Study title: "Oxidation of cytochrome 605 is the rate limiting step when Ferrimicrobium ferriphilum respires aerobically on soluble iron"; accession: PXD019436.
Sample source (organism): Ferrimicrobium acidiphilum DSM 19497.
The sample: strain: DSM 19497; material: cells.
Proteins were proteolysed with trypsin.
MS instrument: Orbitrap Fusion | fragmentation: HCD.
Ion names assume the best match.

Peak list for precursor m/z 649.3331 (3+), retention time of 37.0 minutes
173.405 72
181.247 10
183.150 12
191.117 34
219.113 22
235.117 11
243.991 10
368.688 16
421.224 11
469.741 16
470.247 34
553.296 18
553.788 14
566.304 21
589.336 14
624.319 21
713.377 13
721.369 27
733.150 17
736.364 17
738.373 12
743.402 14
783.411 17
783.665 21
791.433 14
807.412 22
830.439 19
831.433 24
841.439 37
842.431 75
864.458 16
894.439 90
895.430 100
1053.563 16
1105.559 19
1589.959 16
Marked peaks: nothing assigned
Sequence: no peptide assigned
Observed mass: 1944.977 Da